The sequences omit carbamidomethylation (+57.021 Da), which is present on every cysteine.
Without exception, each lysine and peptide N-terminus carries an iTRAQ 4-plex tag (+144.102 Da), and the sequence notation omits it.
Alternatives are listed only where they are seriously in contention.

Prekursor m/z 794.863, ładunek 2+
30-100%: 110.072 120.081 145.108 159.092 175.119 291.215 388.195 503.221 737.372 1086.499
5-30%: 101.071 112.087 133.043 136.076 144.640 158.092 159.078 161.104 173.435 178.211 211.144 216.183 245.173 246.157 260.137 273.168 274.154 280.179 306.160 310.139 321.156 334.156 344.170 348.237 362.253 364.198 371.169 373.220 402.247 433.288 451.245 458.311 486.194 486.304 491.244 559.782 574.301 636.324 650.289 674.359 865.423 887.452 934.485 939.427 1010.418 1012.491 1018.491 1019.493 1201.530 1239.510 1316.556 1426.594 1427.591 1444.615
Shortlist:
- QDDFSDTGAFWR	99%
Formula: C68[13C]3H97N18[15N]O23
Calculated monoisotopic mass: 1587.7076 Da
Share of listed intensity explained: 55%
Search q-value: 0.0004
Protein: Angiotensin-converting enzyme (Ace, P09470)
Location: 222-233
Neutral mass: 1587.711 Da
Residues the ladder does not order: S5-D6, A9-W11
Fragment annotation: [(101.071, "immonium Q"), (112.087, "immonium R-NH3"), (120.081, "immonium F"), (145.108, "intact tag"), (158.092, "y1-NH3"), (159.078, "internal TG"), (159.092, "immonium W"), (175.119, "y1"), (245.173, "a1"), (273.168, "b1"), (306.160, "internal FW-CO"), (334.156, "internal FW"), (344.170, "y2-NH3"), (371.169, "b2-NH3"), (388.195, "b2"), (486.194, "b3-NH3"), (491.244, "y3-NH3"), (503.221, "b3"), (636.324, "y5"), (650.289, "b4"), (737.372, "y6"), (939.427, "y8"), (1010.418, "b8"), (1086.499, "y9"), (1201.530, "y10"), (1316.556, "y11")]

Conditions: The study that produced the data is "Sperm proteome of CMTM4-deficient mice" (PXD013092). The biological source of the sample is Mus musculus. Sample details: material: sperm; itraq mix: Cmtm4 knockout and wild type. Protein digestion was performed with trypsin. The instrument used was Q Exactive.